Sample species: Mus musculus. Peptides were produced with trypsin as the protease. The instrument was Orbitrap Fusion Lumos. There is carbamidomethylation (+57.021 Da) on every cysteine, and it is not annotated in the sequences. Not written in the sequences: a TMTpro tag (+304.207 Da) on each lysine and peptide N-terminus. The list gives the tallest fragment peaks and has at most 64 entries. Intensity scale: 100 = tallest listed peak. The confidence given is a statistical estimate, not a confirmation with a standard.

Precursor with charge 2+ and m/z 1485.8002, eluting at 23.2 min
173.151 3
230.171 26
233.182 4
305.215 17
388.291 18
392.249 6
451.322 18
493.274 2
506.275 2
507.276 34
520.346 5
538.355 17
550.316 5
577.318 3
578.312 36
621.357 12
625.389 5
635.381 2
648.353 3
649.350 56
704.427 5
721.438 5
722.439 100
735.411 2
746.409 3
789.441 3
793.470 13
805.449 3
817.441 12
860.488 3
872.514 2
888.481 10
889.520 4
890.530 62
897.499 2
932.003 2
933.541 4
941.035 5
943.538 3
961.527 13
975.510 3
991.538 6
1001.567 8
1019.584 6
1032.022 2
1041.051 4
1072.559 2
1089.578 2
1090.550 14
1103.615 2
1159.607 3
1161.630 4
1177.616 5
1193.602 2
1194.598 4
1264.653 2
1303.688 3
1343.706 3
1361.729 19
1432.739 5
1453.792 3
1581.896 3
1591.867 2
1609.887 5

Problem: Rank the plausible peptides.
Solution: SDAAPAASDSKPSSAEPAPSSK
Est. probability: 99%

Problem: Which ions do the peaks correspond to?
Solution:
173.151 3 unassigned
230.171 26 unassigned
233.182 4 unassigned
305.215 17 whole tag
388.291 18 unassigned
392.249 6 b1
451.322 18 y1
493.274 2 unassigned
506.275 2 unassigned
507.276 34 b2
520.346 5 y2-H2O
538.355 17 y2
550.316 5 a3
577.318 3 unassigned
578.312 36 b3
621.357 12 a4
625.389 5 y3
635.381 2 unassigned
648.353 3 unassigned
649.350 56 b4
704.427 5 y4-H2O
721.438 5 unassigned
722.439 100 y4
735.411 2 unassigned
746.409 3 b5
789.441 3 a6
793.470 13 y5
805.449 3 b11(2+)
817.441 12 b6
860.488 3 a7
872.514 2 y6-H2O
888.481 10 b7
889.520 4 unassigned
890.530 62 y6
897.499 2 unassigned
932.003 2 b14-H2O(2+)
933.541 4 unassigned
941.035 5 y13(2+)
943.538 3 unassigned
961.527 13 unassigned
975.510 3 b8
991.538 6 unassigned
1001.567 8 y7-H2O
1019.584 6 y7
1032.022 2 b16-H2O(2+)
1041.051 4 b16(2+)
1072.559 2 unassigned
1089.578 2 b17(2+)
1090.550 14 b9
1103.615 2 unassigned
1159.607 3 unassigned
1161.630 4 y18(2+)
1177.616 5 unassigned
1193.602 2 unassigned
1194.598 4 unassigned
1264.653 2 unassigned
1303.688 3 unassigned
1343.706 3 y11-H2O
1361.729 19 y11
1432.739 5 unassigned
1453.792 3 unassigned
1581.896 3 unassigned
1591.867 2 b11-H2O
1609.887 5 b11

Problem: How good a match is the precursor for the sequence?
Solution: Error in ppm: +3.2 (calculated m/z 1485.7954).